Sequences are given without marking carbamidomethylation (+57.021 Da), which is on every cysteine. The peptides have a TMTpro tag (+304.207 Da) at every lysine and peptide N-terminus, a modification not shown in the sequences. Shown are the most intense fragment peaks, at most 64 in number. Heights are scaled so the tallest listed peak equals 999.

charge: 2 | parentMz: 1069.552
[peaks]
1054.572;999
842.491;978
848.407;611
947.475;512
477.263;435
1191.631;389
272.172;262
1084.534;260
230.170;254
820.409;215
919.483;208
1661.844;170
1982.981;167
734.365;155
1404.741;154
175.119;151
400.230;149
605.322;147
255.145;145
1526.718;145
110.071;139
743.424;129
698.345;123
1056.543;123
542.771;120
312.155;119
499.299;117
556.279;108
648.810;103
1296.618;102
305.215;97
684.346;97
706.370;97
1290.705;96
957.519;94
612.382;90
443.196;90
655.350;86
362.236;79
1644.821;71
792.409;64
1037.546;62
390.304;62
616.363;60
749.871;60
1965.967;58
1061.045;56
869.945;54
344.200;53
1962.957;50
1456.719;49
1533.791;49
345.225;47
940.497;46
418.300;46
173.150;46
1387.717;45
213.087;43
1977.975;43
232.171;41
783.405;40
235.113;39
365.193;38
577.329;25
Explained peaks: 175.119 y(1) +R; 272.172 y(2) +P; 400.230 y(3) +Q; 499.299 y(4) +V; 612.382 y(5) +L; 743.424 y(6) +M; 842.491 y(7) +V; 957.519 y(8) +D; 1054.572 y(9) +P; 1191.631 y(10) +H; 1290.705 y(11) +V; 1404.741 y(12) +N; 1533.791 y(13) +E; 1661.844 y(14) +Q; 362.236 b(1) +G; 477.263 b(2) +D; 605.322 b(3) +Q; 734.365 b(4) +E; 848.407 b(5) +N; 947.475 b(6) +V; 1084.534 b(7) +H; 1296.618 b(9) +PD; 648.810 b(9)^2+; 698.345 b(10)^2+ +V; 1526.718 b(11) +M; 820.409 b(12)^2+ +L; 869.945 b(13)^2+ +V; 255.145 y(2)-NH3; 940.497 y(8)-NH3; 1037.546 y(9)-NH3; 1387.717 y(12)-NH3; 1644.821 y(14)-NH3; 577.329 a(3); 706.370 a(4); 919.483 a(6); 1056.543 a(7); 1061.045 precursor-NH3^2+; 213.087 internal-PD; 312.155 internal-PDV; 344.200 internal-VML; 443.196 internal-PDVM; 556.279 internal-PDVML; 655.350 internal-PDVMLV; 110.071 imm. H; 305.215 tag ion
Top hit: GDQENVHPDVMLVQPR, 0.99
Mods: only the fixed ones
Chemical formula: C85[13C]7H149N25[15N]2O29S
Explained intensity: 86%
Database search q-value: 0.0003
Protein's organism: Homo sapiens
Precursor neutral mass: 2137.089 Da

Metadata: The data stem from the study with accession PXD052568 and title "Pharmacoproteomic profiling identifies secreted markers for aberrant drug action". Material from Homo sapiens was analysed. Recorded for this sample: strain: HepaRG. Proteins were subjected to digestion with trypsin.